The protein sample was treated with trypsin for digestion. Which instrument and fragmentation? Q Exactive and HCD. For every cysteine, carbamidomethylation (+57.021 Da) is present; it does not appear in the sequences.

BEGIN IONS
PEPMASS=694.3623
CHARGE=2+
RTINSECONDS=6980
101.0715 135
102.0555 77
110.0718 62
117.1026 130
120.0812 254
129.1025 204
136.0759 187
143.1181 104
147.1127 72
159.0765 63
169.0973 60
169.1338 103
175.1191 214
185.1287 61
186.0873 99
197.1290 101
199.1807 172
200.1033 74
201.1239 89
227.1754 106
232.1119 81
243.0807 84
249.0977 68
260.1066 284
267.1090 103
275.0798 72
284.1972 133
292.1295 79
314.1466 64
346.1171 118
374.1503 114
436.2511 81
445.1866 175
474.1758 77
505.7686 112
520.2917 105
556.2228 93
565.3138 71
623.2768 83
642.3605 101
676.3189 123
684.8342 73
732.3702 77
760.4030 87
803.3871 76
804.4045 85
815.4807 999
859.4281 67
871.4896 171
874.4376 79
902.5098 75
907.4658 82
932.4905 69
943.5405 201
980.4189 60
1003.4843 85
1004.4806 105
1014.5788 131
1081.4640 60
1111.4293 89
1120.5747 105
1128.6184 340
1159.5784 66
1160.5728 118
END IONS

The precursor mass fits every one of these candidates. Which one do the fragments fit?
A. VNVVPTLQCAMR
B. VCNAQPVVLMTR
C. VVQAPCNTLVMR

Which one? B, VCNAQPVVLMTR. Matched b and y fragment ions: 1 for A, 9 for B and 1 for C.

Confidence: 99%
Fragment assignments:
ion	m/z
y7	815.4807
y10	1128.6184
b2	260.1066
y1	175.1191
y8	943.5405
b4	445.1866
imm. Q	101.0715
y9	1014.5788
int CNA	346.1171
b3	374.1503
y4	520.2917
b5-NH3	556.2228
a2	232.1119
int CNAQ	474.1758
int NAQ	314.1466